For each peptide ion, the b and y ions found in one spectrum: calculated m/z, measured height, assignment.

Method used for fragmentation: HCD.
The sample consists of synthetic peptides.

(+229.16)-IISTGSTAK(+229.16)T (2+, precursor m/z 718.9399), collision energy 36
<343.25, 100> (b1);
<456.34, 41> (b2);
<477.32, 17> (y2);
<543.37, 24> (b3);
<548.36, 12> (y3);
<644.42, 10> (b4);
<649.41, 9> (y4);
<659.41, 24> (b9 2+);
<701.44, 7> (b5);
<736.44, 7> (y5);
<788.47, 6> (b6);
<793.46, 16> (y6);
<889.52, 5> (b7);
<894.51, 14> (y7);
<960.56, 6> (b8);
<981.54, 26> (y8);
<1094.63, 27> (y9)

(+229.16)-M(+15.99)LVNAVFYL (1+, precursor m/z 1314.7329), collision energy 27
<377.21, 11> (b1);
<442.23, 1> (y3);
<490.29, 15> (b2);
<589.36, 39> (b3);
<703.40, 24> (b4);
<774.44, 48> (b5);
<873.51, 100> (b6);
<1020.57, 58> (b7);
<1183.64, 39> (b8)

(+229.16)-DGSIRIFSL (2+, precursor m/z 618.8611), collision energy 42
<132.10, 23> (y1);
<219.13, 42> (y2);
<345.20, 35> (b1);
<379.72, 79> (b5 2+);
<402.22, 15> (b2);
<436.26, 9> (b6 2+);
<489.25, 95> (b3);
<509.80, 15> (b7 2+);
<553.31, 27> (b8 2+);
<602.33, 55> (b4);
<635.39, 11> (y5);
<892.53, 100> (y8)

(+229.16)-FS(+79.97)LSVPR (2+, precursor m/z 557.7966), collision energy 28
<175.12, 11> (y1);
<272.17, 100> (y2);
<371.24, 21> (y3);
<377.24, 9> (b1);
<458.27, 16> (y4);
<544.24, 12> (b2);
<571.36, 43> (y5);
<657.32, 2> (b3);
<738.35, 2> (y6);
<744.35, 3> (b4);
<843.42, 12> (b5)

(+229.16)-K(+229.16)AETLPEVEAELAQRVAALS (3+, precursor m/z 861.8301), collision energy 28
<219.13, 35> (y2);
<290.17, 12> (y3);
<361.21, 6> (y4);
<394.26, 12> (b3 2+);
<444.78, 18> (b4 2+);
<501.32, 100> (b5 2+);
<549.85, 6> (b6 2+);
<614.37, 47> (b7 2+);
<616.38, 18> (y6);
<663.91, 53> (b8 2+);
<728.43, 71> (b9 2+);
<744.44, 24> (y7);
<763.95, 47> (b10 2+);
<791.93, 18> (y15 2+);
<815.47, 41> (y8);
<828.47, 88> (b11 2+);
<885.01, 47> (b12 2+);
<920.53, 24> (b13 2+);
<928.56, 24> (y9);
<984.56, 12> (b14 2+);
<1001.64, 29> (b5);
<1057.60, 18> (y10);
<1062.61, 12> (b15 2+);
<1112.14, 18> (b16 2+);
<1128.64, 24> (y11);
<1147.66, 41> (b17 2+);
<1183.18, 65> (b18 2+);
<1257.68, 18> (y12);
<1356.75, 6> (y13);
<1582.84, 12> (y15)

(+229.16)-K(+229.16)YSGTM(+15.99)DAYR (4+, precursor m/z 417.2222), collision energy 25
<175.12, 20> (y1);
<336.14, 17> (y5 2+);
<338.18, 30> (y2);
<375.75, 70> (b2 2+);
<386.67, 5> (y6 2+);
<409.22, 42> (y3);
<419.27, 33> (b3 2+);
<447.78, 74> (b4 2+);
<498.30, 59> (b5 2+);
<524.25, 100> (y4);
<571.82, 3> (b6 2+);
<629.33, 5> (b7 2+);
<671.28, 32> (y5)

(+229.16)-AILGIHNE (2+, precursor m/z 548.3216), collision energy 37
<148.06, 2> (y1);
<262.10, 10> (y2);
<301.21, 27> (b1);
<399.16, 19> (y3);
<414.29, 39> (b2);
<417.77, 19> (b6 2+);
<474.80, 9> (b7 2+);
<512.25, 1> (y4);
<527.38, 14> (b3);
<584.40, 100> (b4);
<682.35, 3> (y6);
<697.48, 83> (b5);
<795.44, 2> (y7);
<834.54, 3> (b6)

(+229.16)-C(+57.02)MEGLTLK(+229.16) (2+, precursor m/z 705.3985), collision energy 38
<376.28, 100> (y1);
<390.20, 97> (b1);
<489.36, 40> (y2);
<521.24, 33> (b2);
<590.41, 52> (y3);
<650.28, 57> (b3);
<703.49, 12> (y4);
<707.31, 47> (b4);
<760.51, 48> (y5);
<820.39, 43> (b5);
<889.56, 21> (y6);
<921.44, 34> (b6);
<1020.60, 21> (y7);
<1034.52, 15> (b7)

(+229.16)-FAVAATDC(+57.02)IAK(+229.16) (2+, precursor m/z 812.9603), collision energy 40
<376.28, 50> (y1);
<377.24, 65> (b1);
<447.31, 47> (y2);
<448.28, 100> (b2);
<547.34, 58> (b3);
<560.40, 16> (y3);
<618.38, 44> (b4);
<689.42, 25> (b5);
<720.43, 33> (y4);
<790.47, 11> (b6);
<835.45, 14> (y5);
<905.49, 27> (b7);
<936.50, 16> (y6);
<1007.54, 17> (y7);
<1065.52, 11> (b8);
<1078.58, 20> (y8);
<1177.64, 7> (y9);
<1178.61, 7> (b9)

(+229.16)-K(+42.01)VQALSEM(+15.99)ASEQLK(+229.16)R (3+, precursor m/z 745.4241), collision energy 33
<175.12, 52> (y1);
<266.69, 4> (y2 2+);
<314.21, 16> (b3 2+);
<323.23, 3> (y3 2+);
<349.72, 22> (b4 2+);
<387.26, 50> (y4 2+);
<400.28, 100> (b1);
<406.27, 16> (b5 2+);
<449.78, 11> (b6 2+);
<451.78, 14> (y5 2+);
<495.30, 11> (y6 2+);
<499.34, 42> (b2);
<514.30, 4> (b7 2+);
<530.82, 26> (y7 2+);
<532.38, 6> (y2);
<587.82, 6> (b8 2+);
<604.34, 21> (y8 2+);
<623.34, 5> (b9 2+);
<627.40, 32> (b3);
<645.46, 3> (y3);
<668.86, 3> (y9 2+);
<698.44, 53> (b4);
<712.37, 10> (y10 2+);
<768.92, 4> (y11 2+);
<804.43, 5> (y12 2+);
<811.52, 31> (b5);
<868.46, 9> (y13 2+);
<898.56, 10> (b6);
<918.00, 15> (y14 2+);
<989.59, 7> (y6);
<1027.60, 14> (b7);
<1030.58, 11> (b14 2+);
<1060.63, 5> (y7)

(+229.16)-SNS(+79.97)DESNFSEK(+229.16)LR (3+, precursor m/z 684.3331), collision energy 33
<175.12, 37> (y1);
<288.20, 6> (y2);
<317.20, 11> (b1);
<323.23, 22> (y3 2+);
<387.76, 6> (y4 2+);
<431.27, 9> (y5 2+);
<504.81, 9> (y6 2+);
<561.83, 9> (y7 2+);
<605.34, 50> (y8 2+);
<669.86, 100> (y9 2+);
<713.27, 22> (b4);
<727.38, 43> (y10 2+);
<842.31, 7> (b5);
<861.54, 7> (y5);
<882.40, 7> (b11 2+);
<938.94, 6> (b12 2+);
<1008.60, 3> (y6);
<1043.39, 3> (b7);
<1209.68, 3> (y8)

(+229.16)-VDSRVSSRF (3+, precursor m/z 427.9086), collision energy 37
<166.09, 5> (y1);
<322.19, 1> (y2);
<329.24, 15> (b1);
<344.20, 6> (b4 2+);
<376.21, 1> (y6 2+);
<409.22, 4> (y3);
<419.73, 60> (y7 2+);
<437.25, 1> (b6 2+);
<444.27, 100> (b2);
<477.24, 1> (y8 2+);
<480.77, 4> (b7 2+);
<496.25, 26> (y4);
<531.30, 6> (b3);
<595.32, 22> (y5)